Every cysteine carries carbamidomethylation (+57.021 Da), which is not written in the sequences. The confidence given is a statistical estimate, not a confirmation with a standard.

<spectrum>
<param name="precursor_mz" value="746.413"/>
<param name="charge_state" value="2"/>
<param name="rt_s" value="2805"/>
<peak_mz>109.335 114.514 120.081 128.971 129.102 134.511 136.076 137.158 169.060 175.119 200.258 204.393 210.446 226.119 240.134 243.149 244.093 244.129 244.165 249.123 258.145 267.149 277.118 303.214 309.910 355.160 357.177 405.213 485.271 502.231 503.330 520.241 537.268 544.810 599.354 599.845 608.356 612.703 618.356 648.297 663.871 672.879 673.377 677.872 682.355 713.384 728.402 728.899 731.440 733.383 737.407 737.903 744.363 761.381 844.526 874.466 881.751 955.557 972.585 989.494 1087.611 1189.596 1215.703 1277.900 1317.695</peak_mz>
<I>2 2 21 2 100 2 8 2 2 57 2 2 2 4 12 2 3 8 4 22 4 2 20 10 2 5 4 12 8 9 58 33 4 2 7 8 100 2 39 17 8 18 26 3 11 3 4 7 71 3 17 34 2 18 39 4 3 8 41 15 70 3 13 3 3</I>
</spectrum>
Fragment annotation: y1 = 175.119 | y2 = 303.214 | y4 = 503.330 | y5 = 618.356 | y6 = 731.440 | y7 = 844.526 | y8 = 972.585 | y9 = 1087.611 | y10 = 1215.703 | y10++ = 608.356 | y11++ = 672.879 | b2 = 277.118 | b3 = 405.213 | b4 = 520.241 | b5 = 648.297 | b6 = 761.381 | b7 = 874.466 | b8 = 989.494 | b11 = 1317.695 | y8-NH3 = 955.557 | y10-H2O++ = 599.354 | y10-NH3++ = 599.845 | y11-H2O++ = 663.871 | b4-H2O = 502.231 | a2 = 249.123 | a6 = 733.383 | precursor-H2O++ = 737.407 | precursor-NH3++ = 737.903 | internal EK-H2O = 240.134 | internal DQ = 244.093 | internal KD = 244.129 | internal EK = 258.145 | internal DQI = 357.177 | internal KDQI = 485.271 | Imm-F = 120.081 | y11++ iso1 = 673.377
Peptide: FEKDQIIDSLKR 0.99
Modifications: none | Monoisotopic mass: 1490.8093 Da | Matched intensity: 81% | Bonds covered: 10 of 11 | Protein: SCY1-like protein 2 (SCYL2, Q6P3W7) | Position in protein: 77-88 | Organism: Homo sapiens | Precursor neutral mass: 1490.811 Da

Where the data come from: The sample material stems from Homo sapiens. Recorded for this sample: strain: A549; material: cells; treatment: TNF-alpha; extract: FLAG-TNF receptor complex pull-down, in-gel digestion; method: SILAC labelling; fraction: 3. Proteins were digested with trypsin. Fragmentation | HCD.